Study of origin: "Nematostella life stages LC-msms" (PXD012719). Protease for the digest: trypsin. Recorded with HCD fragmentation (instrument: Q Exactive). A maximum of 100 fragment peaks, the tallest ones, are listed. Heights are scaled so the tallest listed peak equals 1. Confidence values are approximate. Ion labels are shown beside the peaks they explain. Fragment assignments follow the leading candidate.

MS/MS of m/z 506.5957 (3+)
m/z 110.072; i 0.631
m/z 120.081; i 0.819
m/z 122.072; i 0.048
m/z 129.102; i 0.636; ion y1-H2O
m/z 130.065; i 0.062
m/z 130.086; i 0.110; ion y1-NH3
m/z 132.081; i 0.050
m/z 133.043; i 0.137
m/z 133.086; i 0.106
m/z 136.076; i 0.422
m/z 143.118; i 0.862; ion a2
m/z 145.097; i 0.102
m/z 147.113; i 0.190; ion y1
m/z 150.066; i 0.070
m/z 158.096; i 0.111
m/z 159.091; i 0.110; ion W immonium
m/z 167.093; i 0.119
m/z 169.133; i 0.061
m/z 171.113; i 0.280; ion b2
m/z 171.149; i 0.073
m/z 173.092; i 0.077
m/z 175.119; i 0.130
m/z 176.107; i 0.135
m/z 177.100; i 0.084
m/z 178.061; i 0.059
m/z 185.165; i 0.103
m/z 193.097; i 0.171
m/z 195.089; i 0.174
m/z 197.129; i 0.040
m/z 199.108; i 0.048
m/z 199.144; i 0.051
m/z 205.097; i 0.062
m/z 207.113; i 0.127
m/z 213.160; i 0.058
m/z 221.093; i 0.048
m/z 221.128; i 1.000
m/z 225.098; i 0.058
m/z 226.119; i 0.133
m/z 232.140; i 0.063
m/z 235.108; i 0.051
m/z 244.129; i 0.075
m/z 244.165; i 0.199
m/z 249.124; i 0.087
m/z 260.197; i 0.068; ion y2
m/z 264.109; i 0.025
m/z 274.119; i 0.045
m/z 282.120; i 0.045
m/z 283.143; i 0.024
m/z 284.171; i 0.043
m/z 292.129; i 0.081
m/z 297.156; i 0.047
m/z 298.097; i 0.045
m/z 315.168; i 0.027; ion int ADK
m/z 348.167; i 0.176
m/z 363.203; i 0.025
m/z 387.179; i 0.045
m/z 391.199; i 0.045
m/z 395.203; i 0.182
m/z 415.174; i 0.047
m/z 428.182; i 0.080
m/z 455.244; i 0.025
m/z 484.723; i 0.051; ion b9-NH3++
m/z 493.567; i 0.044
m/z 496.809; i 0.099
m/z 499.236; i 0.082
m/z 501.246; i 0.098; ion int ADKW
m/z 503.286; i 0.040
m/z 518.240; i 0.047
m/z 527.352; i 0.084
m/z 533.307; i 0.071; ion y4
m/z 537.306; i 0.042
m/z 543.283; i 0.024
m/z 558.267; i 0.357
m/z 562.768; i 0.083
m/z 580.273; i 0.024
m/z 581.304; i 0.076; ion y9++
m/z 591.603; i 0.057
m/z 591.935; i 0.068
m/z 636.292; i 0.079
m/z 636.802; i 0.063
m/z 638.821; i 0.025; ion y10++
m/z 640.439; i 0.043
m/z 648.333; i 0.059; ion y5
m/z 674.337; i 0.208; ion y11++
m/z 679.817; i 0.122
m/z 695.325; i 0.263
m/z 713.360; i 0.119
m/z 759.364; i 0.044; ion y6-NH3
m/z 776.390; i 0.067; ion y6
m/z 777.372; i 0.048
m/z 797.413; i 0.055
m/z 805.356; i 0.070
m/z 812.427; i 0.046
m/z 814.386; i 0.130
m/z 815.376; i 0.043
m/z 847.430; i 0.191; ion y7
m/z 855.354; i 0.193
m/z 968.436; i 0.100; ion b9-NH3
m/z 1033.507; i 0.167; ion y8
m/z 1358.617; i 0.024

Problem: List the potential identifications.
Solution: AVADKWAQDSWLK (very strong)

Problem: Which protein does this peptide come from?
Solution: Calnexin (NEMVEDRAFT_v1g80092, A7RFV3), residues 362 to 374.

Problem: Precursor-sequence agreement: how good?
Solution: Theoretical m/z = 506.5964, thus error = -1.4 ppm.

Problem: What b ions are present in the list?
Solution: b2.